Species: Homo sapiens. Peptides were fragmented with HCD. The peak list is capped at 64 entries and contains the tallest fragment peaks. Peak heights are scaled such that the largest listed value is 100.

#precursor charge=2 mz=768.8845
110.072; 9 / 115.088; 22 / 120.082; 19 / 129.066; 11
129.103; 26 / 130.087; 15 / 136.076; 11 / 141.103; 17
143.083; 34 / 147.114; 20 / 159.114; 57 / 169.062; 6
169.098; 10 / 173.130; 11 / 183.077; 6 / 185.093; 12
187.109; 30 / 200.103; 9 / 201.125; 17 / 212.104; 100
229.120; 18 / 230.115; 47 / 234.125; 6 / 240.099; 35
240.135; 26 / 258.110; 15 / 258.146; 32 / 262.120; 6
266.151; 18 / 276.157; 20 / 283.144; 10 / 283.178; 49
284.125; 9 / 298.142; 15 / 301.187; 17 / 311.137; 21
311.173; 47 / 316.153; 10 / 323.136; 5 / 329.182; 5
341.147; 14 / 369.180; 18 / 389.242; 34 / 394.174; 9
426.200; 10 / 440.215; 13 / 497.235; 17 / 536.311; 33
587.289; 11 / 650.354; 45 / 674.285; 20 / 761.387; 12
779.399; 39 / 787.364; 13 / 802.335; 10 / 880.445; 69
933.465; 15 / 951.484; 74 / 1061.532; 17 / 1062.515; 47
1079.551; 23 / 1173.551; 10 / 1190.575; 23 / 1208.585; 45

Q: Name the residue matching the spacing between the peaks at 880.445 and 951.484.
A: Peak-to-peak difference 71.039; matches alanine (A), residue mass 71.037.

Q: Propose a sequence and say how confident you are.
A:
#1 AASVEQATENFLEK (0.99)

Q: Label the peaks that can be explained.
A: a2 (115.088) | F immonium (120.082) | y1-H2O (129.103) | y1-NH3 (130.087) | b2 (143.083) | y1 (147.114) | int. SV-CO (159.114) | int. SV-H2O (169.098) | int. SV (187.109) | int. QA (200.103) | int. VE-CO (201.125) | b3-H2O (212.104) | int. VE (229.120) | b3 (230.115) | int. NF-CO (234.125) | int. EQ-H2O (240.099) | int. EQ (258.110) | y2-H2O (258.146) | int. NF (262.120) | y2 (276.157) | int. SVE-H2O (298.142) | a4 (301.187) | b4-H2O (311.173) | int. SVE (316.153) | b4 (329.182) | y3 (389.242) | b5-H2O (440.215) | y4 (536.311) | y5 (650.354) | y6-H2O (761.387) | y6 (779.399) | y7 (880.445) | y8-H2O (933.465) | y8 (951.484) | y9-H2O (1061.532) | y9-NH3 (1062.515) | y9 (1079.551) | y10-H2O (1190.575) | y10 (1208.585)

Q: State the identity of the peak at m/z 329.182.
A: Ion: b4. m/z: 329.182. Corresponds to the first 4 residues (AASV), charge 1+.